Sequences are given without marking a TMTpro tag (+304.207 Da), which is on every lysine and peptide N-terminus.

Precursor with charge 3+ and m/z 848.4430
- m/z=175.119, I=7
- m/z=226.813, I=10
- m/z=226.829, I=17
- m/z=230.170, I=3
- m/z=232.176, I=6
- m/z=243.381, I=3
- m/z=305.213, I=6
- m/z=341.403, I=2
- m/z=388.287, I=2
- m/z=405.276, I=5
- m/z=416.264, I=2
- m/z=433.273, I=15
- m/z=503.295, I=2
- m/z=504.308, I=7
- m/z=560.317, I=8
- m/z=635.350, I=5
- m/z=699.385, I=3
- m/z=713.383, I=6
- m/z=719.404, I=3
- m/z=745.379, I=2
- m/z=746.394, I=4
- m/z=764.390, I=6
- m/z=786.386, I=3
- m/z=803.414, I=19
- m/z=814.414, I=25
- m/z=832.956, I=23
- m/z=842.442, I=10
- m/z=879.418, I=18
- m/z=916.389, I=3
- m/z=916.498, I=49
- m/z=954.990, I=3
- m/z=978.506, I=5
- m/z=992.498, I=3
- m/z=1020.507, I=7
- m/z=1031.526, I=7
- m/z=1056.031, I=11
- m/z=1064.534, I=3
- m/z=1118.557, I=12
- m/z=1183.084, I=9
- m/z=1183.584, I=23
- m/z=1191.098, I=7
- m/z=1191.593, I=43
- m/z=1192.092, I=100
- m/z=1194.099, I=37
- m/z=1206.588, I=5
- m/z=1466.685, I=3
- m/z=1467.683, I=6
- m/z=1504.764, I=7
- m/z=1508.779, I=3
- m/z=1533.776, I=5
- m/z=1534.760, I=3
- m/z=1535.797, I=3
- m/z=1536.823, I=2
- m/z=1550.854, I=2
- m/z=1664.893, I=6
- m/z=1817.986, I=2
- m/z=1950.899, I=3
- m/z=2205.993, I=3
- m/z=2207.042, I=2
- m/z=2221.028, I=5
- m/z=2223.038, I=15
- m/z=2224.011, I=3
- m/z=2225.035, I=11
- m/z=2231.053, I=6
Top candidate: QAMEDNKSDIGWGSQIR
Estimated probability: 0.99
Lower-ranked matches: none
Modifications: only the fixed ones
Formula: C96[13C]14H177N27[15N]4O35S
Monoisotopic mass: 2542.3095 Da
Matched intensity: 43%
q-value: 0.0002
Explained peaks: 175.119 = y1, 305.213 = cleaved tag, 405.276 = a1, 416.264 = y3, 433.273 = b1, 503.295 = y4, 504.308 = b2, 560.317 = y5, 635.350 = b3, 713.383 = b7^2, 746.394 = y6, 764.390 = b4, 786.386 = y7-NH3, 803.414 = y7, 814.414 = b9^2, 832.956 = y12^2, 842.442 = p-H2O^3, 879.418 = b5, 916.498 = y8, 954.990 = y14^2, 992.498 = b12^2, 1020.507 = y15^2, 1031.526 = y9, 1056.031 = y16^2, 1064.534 = b14^2, 1118.557 = y10, 1550.854 = y11, 1664.893 = y12

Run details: Protease used: trypsin. Spectrometer: Orbitrap Fusion Lumos.